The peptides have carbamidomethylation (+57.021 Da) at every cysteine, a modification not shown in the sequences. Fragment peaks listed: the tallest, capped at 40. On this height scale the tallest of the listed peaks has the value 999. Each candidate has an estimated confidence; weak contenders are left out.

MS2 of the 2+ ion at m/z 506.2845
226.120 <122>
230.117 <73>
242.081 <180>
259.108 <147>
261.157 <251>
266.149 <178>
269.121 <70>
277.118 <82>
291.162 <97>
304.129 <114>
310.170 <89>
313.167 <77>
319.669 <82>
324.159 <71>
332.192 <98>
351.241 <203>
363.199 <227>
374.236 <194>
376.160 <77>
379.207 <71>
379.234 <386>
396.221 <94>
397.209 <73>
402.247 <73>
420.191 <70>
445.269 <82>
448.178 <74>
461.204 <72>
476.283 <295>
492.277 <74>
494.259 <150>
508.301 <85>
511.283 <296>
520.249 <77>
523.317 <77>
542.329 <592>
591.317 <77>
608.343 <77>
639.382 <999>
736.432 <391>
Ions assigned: 261.157 [y2] | 374.236 [y3] | 445.269 [y4] | 542.329 [y5] | 639.382 [y6] | 736.432 [y7] | 259.108 [b2-NH3] | 226.120 [int(QP)] | 266.149 [int(PPA)] | 363.199 [int(PPPA)] | 379.234 [int(PPAI)] | 396.221 [int(PAIN)] | 476.283 [int(PPPAI)]
Plausible peptides:
  FQPPPAINK - 99%
Mass error: -0.5 ppm; Explained intensity: 60%; Bonds covered: 6 of 8; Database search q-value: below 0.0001; Precursor neutral mass: 1010.554 Da; Residues the ladder does not order: F1-Q2, N8-K9

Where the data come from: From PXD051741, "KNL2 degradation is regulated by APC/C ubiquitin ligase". Sample origin: Arabidopsis thaliana. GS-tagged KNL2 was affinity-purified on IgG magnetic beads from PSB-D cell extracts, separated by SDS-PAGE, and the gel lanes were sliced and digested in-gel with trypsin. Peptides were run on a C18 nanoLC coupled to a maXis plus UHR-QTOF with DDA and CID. Sample details: extract: IgG bead affinity purification, in-gel tryptic digest. For digestion, trypsin was used. The instrument in this experiment was maXis.